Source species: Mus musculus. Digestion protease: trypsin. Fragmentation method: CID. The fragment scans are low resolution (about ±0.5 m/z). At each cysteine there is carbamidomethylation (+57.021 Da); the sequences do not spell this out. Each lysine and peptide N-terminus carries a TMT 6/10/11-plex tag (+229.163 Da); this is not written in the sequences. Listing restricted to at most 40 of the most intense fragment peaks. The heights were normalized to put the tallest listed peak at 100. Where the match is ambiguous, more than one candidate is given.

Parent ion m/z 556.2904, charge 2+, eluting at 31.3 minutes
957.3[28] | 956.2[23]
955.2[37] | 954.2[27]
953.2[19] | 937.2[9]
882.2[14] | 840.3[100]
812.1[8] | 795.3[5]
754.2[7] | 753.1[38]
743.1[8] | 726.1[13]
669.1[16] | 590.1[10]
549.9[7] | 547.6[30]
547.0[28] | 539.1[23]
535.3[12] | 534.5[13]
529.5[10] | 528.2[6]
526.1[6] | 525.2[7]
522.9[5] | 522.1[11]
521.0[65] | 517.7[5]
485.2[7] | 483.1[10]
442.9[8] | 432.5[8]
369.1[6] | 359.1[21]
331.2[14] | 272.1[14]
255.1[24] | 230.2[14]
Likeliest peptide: EYFGNPR
Certainty: 99%
Share of listed intensity explained: 43%
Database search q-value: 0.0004
Protein: Integrin beta-5 (Itgb5, O70309)
Observed mass: 1110.566 Da
Order not fixed by the main ion series: none
Fragment matches:
y2 272.1
y4 442.9
y5 590.1
y6 753.1
b1 359.1
b3 669.1
b4 726.1
b5 840.3
b6 937.2
y2-NH3 255.1
y3-NH3 369.1
a1 331.2
precursor-H2O 2+ 547.0
y6 isotope 754.2